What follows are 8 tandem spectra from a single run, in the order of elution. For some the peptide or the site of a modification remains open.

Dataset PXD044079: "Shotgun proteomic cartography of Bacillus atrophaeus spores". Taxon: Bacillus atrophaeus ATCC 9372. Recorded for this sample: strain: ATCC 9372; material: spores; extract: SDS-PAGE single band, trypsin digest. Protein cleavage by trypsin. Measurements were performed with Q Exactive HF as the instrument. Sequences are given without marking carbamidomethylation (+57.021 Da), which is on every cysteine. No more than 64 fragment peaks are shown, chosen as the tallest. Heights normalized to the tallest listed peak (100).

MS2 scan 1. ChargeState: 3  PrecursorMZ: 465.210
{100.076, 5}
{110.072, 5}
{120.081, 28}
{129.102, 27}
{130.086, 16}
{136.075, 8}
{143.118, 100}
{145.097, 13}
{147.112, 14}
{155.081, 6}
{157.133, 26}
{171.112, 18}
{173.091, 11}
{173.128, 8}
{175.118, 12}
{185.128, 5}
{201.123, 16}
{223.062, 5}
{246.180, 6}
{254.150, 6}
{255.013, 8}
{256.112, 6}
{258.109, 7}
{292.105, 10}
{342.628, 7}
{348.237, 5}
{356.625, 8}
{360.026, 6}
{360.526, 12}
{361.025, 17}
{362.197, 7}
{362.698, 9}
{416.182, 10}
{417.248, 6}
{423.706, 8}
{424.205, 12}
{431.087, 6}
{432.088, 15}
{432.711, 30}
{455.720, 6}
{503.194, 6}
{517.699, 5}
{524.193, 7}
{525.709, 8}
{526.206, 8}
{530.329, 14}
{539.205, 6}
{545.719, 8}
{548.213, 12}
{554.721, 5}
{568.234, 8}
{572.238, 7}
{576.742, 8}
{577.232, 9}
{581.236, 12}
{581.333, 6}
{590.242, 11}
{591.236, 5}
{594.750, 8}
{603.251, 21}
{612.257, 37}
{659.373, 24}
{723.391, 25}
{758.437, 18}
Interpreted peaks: y1 at 147.11 | y2 at 246.18 | y5 at 581.33 | y10(2+) at 576.74 | y11(2+) at 612.26 | b2 at 171.11 | y1-H2O at 129.10 | y1-NH3 at 130.09 | y9-NH3(2+) at 517.70 | y11-H2O(2+) at 603.25 | a2 at 143.12 | imm F at 120.08
Candidate: GLATSDETFSTVK with a calcium ion in place of two protons (+37.947 Da) (unlocalised)
Estimated confidence: fairly high

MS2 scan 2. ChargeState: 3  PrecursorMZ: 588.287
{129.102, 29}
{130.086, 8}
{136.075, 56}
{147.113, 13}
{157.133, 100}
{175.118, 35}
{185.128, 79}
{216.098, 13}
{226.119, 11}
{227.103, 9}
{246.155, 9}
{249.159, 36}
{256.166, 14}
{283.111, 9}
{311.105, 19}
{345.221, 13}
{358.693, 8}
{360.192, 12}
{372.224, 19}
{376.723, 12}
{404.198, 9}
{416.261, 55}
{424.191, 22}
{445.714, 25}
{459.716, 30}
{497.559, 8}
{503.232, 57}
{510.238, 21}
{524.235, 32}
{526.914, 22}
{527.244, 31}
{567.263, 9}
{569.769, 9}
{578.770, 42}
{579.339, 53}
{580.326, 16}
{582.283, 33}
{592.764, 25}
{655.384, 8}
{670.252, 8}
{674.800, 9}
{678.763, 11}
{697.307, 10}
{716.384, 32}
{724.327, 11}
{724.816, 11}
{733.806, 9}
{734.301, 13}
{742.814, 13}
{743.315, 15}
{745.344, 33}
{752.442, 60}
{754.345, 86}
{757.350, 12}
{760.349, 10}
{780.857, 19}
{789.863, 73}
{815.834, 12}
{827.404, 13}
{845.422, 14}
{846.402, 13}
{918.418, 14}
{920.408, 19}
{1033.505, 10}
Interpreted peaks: y1 at 175.12 | y2 at 246.16 | y3 at 345.22 | y4 at 416.26 | y6 at 716.38 | y6(2+) at 358.69 | y7 at 845.42 | y13(2+) at 754.35 | y13(3+) at 503.23 | y14(2+) at 789.86 | y14(3+) at 526.91 | y15(2+) at 846.40 | b2 at 185.13 | b3 at 256.17 | b9 at 918.42 | b11(2+) at 592.76 | y7-H2O at 827.40 | y12-NH3(2+) at 697.31 | y13-H2O(2+) at 745.34 | y14-H2O(2+) at 780.86 | a2 at 157.13 | parent-H2O(3+) at 582.28 | imm Y at 136.08 | y14(3+) iso1 at 527.24
Candidate: ALAPEIVGEEHYAVAR with a calcium ion in place of two protons (+37.947 Da) (unlocalised)
Estimated confidence: fairly high

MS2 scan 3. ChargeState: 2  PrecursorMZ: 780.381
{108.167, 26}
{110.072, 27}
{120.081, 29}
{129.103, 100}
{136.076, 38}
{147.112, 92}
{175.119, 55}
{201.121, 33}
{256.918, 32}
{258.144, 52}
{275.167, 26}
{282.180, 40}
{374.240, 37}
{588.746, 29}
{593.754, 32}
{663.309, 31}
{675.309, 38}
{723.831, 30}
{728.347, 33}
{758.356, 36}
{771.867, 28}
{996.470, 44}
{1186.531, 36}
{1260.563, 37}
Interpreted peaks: y1 at 147.11 | y2 at 275.17 | y3 at 374.24 | y9 at 996.47 | y11 at 1260.56 | y13(2+) at 723.83 | b2 at 201.12 | b11 at 1186.53 | y1-H2O at 129.10 | y2-NH3 at 258.14 | b3-H2O at 282.18 | parent-NH3(2+) at 771.87 | imm Y at 136.08
Candidate: ISVTYEGLADDVQK plus a sodium ion in place of a proton (+21.982 Da), site not determined
Estimated confidence: fairly high

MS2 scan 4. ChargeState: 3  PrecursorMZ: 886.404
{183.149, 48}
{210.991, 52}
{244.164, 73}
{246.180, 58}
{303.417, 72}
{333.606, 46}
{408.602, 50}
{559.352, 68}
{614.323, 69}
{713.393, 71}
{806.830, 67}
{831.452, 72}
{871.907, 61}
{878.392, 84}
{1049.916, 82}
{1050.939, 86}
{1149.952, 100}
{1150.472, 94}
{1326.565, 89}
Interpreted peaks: -
Candidate: unknown

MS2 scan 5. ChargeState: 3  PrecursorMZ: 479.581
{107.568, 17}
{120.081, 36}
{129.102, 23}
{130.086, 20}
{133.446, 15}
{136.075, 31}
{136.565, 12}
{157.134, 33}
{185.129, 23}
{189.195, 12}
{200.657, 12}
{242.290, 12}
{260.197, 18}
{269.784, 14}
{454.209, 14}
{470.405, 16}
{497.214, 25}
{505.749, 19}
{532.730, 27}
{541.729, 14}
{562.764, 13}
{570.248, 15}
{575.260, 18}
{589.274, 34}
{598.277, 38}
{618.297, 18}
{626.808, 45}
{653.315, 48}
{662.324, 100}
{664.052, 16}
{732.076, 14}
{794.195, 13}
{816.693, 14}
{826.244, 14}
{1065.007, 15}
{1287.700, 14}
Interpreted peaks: y2 at 260.20 | y8(2+) at 505.75 | y10(2+) at 626.81 | y11(2+) at 662.32 | b2 at 185.13 | y1-H2O at 129.10 | y1-NH3 at 130.09 | y10-NH3(2+) at 618.30 | y11-H2O(2+) at 653.32 | a2 at 157.13
Candidate: IALEELNNIELK + a calcium ion in place of two protons (+37.947 Da) (site open)
Estimated confidence: low

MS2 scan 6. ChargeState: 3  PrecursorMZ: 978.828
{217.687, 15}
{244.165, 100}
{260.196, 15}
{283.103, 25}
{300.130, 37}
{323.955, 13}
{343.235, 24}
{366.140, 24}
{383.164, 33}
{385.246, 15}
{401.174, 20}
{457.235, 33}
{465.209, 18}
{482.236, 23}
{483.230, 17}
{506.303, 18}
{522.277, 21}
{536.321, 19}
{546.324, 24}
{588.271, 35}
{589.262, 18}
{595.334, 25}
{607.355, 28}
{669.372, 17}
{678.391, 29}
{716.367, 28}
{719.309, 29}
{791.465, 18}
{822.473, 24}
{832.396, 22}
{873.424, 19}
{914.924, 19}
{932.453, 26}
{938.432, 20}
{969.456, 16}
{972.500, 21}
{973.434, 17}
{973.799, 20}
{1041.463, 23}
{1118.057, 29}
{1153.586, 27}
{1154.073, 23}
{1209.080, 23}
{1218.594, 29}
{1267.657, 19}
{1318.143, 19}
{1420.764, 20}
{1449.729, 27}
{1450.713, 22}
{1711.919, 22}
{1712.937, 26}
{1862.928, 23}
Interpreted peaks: y2 at 260.20 | y5 at 546.32 | y7 at 822.47 | y16 at 1862.93 | y20(2+) at 1118.06 | y21(2+) at 1153.59 | b3 at 300.13 | b4 at 401.17 | b3-NH3 at 283.10 | b4-H2O at 383.16 | b5-H2O at 482.24 | parent-H2O(3+) at 972.50
Candidate: NGQTVQAGTTIAQTIDM[Oxidation]DHLYITANIK at M+1
Estimated confidence: fairly high
Mods: oxidation on M17
Elemental formula: C125H205N35O44S
Theoretical neutral mass: 2932.4600 Da
Residues whose order the peaks leave open: N1-Q3, V5-Q6, G8-I11, A12-L20, Y21-I22, T23-N25, I26-K27

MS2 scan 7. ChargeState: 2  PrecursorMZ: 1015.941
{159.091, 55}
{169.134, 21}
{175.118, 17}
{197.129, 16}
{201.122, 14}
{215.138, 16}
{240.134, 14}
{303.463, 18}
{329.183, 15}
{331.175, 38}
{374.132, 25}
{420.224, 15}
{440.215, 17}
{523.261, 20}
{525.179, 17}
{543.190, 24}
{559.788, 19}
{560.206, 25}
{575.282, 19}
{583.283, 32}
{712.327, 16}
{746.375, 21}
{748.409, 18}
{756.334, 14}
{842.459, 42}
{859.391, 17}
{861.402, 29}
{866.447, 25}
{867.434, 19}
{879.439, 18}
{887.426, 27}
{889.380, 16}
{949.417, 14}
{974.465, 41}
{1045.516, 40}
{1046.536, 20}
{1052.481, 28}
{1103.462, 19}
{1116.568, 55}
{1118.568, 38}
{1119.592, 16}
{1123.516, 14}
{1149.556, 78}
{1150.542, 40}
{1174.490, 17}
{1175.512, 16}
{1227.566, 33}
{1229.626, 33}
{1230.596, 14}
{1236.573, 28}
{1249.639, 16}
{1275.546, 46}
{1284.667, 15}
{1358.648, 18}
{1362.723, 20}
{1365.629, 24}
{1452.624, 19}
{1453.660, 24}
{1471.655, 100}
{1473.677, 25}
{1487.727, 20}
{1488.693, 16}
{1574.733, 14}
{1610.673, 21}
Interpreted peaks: y3 at 420.22 | y4 at 583.28 | y5 at 712.33 | y6 at 859.39 | y8 at 1103.46 | y9 at 1174.49 | y10 at 1275.55 | y12 at 1471.66 | b5 at 560.21 | b7 at 756.33 | y2-H2O at 331.18 | y12-H2O at 1453.66 | int SNGD at 374.13 | imm W at 159.09
Candidate: WSNGDPVTAEDFEYAW[Oxidation]K
Estimated confidence: medium

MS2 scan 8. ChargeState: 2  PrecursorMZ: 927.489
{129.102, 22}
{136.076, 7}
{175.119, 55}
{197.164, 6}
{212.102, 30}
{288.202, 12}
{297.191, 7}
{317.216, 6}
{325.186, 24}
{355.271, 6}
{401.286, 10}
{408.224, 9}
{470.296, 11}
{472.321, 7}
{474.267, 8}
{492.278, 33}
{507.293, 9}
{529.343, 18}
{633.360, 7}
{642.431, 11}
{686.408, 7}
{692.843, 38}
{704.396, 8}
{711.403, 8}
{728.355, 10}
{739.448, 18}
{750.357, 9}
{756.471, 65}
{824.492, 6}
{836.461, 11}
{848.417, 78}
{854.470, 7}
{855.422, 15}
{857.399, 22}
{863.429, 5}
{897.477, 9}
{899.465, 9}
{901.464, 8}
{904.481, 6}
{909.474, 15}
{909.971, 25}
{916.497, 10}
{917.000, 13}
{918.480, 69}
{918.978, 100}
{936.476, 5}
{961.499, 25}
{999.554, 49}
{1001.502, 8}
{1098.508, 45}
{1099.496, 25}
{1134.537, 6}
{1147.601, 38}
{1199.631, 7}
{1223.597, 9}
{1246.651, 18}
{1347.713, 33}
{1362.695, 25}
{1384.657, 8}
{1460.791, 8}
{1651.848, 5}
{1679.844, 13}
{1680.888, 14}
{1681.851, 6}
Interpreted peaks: -
Candidate: none found